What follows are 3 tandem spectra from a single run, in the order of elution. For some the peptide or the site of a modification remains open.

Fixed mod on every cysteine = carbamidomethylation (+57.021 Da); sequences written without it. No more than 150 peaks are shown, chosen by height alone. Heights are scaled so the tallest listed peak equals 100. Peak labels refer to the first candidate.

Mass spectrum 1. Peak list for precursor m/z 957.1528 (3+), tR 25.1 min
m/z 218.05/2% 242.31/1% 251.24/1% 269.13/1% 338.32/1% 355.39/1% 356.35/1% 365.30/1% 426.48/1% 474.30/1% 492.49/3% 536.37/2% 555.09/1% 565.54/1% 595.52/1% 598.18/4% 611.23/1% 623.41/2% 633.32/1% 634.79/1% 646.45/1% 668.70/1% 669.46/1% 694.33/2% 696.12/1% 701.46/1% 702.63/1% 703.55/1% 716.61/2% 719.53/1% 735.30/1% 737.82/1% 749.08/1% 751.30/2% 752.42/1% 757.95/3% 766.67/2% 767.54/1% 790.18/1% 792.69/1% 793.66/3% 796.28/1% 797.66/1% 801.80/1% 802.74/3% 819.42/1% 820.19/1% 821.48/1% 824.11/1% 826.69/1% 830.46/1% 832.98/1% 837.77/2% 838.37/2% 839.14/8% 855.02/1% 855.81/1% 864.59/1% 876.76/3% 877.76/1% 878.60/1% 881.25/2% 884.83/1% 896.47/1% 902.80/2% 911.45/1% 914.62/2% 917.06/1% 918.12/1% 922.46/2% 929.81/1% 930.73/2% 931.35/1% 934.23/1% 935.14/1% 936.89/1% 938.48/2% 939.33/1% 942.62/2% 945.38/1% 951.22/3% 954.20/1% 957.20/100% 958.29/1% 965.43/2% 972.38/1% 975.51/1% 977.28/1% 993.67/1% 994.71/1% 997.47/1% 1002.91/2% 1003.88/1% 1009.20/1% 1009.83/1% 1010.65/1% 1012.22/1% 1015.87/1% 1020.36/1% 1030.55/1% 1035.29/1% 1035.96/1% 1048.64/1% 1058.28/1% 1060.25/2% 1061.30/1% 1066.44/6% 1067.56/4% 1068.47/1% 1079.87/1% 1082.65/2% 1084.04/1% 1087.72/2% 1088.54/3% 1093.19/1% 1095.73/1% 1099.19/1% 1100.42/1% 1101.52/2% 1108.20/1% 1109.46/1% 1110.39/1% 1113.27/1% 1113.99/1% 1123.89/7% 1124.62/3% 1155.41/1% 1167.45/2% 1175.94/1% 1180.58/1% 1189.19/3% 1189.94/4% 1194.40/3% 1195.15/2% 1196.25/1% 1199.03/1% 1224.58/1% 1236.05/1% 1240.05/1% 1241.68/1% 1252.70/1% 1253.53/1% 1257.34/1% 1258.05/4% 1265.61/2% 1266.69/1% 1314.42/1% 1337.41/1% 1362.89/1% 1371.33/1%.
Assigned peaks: 839.14 [y24^3+], 1123.89 [y22^2+], 1066.44 [y11], 1258.05 [y24^2+], 1067.56 [y11 M+1], 876.76 [y25^3+], 757.95 [b13-H2O^2+], 492.49 [b4], 1189.19 [y23^2+], 1194.40 [y12], 802.74 [b14^2+], 623.41 [b5], 694.33 [b6], 922.46 [y9], 1265.61 [y13], 1060.25 [b20^2+], 938.48 [y18^2+], 1002.91 [y19^2+], 536.37 [y5], 751.30 [b7], 218.05 [y2], 1266.69 [y13 M+1], 1252.70 [b24^2+], 365.30 [y3], 975.51 [b9-H2O], 633.32 [y13^2+], 752.42 [b7 M+1], 821.48 [y8], 864.59 [b8], 719.53 [y15^2+], 338.32 [b3-NH3], 797.66 [b23^3+]
Ranked matches:
#1 KLLHMAGIEDCYTAAKGSTATLGNFAK picked at isotope +1 - firm
Residues whose order the peaks leave open: K1-L2, D10-Y12, T13-A14, G17-S18, T21-L22, A26-K27

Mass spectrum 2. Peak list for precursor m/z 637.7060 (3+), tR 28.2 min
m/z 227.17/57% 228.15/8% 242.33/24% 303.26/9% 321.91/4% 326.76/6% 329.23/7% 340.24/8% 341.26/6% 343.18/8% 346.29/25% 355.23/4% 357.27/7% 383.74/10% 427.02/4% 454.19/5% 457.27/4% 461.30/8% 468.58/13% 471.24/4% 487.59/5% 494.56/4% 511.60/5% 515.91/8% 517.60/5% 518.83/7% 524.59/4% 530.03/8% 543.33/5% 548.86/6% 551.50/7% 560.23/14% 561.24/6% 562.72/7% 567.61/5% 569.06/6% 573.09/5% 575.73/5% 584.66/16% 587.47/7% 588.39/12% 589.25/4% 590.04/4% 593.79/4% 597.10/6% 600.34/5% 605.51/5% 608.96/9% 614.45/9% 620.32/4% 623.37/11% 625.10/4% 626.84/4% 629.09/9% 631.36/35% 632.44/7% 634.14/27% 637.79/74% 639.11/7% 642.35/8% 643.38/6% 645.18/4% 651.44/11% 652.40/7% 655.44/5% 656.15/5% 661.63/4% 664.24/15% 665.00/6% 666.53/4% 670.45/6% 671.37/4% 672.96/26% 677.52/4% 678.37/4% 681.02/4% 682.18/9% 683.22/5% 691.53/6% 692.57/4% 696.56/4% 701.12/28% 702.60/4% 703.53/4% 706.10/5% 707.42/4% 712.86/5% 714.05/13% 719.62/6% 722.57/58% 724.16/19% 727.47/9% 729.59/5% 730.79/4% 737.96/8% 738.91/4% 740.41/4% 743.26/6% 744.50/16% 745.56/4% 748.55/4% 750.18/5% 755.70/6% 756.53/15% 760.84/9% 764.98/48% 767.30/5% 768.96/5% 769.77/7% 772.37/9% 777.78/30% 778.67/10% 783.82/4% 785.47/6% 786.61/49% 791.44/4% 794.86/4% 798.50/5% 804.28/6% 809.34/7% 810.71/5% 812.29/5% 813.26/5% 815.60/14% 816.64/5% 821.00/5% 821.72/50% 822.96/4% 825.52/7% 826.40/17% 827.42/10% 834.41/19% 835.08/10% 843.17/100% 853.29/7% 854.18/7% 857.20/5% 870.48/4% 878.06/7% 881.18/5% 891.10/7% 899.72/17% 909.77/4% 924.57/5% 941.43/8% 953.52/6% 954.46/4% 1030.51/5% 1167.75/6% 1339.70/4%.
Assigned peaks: 843.17 [y15^2+], 722.57 [y13^2+], 227.17 [b2], 786.61 [y14^2+], 631.36 [y5], 672.96 [y12^2+], 346.29 [y2], 899.72 [y16^2+], 584.66 [b11^2+], 744.50 [y6], 815.60 [y7], 560.23 [y4], 608.96 [y11^2+], 727.47 [y6-NH3], 614.45 [y5-NH3], 340.24 [b3], 461.30 [y3], 632.44 [y5 M+1], 561.24 [y4 M+1], 1167.75 [b11], 816.64 [y7 M+1], 745.56 [y6 M+1]
Ranked matches:
#1 LLLQVQDASKAIAVDK(+43.01)R - good
Mass error: +0.7 ppm
Residues whose order the peaks leave open: D7-K10, K16-R17

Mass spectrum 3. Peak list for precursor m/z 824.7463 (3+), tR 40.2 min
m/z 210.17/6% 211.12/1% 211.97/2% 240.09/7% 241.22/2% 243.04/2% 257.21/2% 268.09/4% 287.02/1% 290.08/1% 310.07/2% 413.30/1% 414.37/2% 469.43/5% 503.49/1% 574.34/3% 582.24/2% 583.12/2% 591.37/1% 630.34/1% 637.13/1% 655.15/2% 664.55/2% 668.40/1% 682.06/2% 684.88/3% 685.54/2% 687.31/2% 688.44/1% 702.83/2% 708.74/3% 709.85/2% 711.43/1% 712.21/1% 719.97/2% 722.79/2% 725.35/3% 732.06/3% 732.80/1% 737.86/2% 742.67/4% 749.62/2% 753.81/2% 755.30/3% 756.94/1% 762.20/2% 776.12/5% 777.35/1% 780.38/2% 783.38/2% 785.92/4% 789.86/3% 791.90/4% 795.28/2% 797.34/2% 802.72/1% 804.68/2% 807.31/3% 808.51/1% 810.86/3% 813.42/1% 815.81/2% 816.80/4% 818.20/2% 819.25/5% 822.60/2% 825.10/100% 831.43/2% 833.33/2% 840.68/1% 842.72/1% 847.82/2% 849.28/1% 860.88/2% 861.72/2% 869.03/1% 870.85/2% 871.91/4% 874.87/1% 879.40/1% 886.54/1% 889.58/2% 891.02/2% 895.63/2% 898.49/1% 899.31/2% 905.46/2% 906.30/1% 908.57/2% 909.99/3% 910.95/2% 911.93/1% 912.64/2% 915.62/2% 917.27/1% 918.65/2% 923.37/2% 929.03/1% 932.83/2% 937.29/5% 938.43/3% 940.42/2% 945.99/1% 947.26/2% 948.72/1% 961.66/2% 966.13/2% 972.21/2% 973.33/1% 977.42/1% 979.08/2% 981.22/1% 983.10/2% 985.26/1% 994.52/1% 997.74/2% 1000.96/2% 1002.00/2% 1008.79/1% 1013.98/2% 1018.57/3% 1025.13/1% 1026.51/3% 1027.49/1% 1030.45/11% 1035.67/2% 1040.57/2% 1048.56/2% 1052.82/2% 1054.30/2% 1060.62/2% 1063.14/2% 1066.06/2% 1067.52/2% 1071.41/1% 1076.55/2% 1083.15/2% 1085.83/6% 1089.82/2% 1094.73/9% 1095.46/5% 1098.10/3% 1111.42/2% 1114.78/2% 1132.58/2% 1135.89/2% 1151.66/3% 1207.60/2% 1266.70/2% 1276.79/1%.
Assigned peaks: -
Ranked matches: not identified

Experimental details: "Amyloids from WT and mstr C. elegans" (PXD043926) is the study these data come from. Source organism: Caenorhabditis elegans. The study profiles the amyloid proteome of Caenorhabditis elegans, comparing wild-type (N2) worms with an mstr strain. Amyloids were enriched from young adult worms and analysed by bottom-up proteomics. Sample details: strain: N2; genotype: wild type; material: whole worms; time: young adult; extract: amyloid enrichment (water-recovered, NaCl-precipitated insoluble fraction). The protein sample was treated with trypsin for digestion. Measured on Orbitrap Fusion Lumos (HCD). Low-resolution MS/MS; allow 0.5 m/z on fragment masses.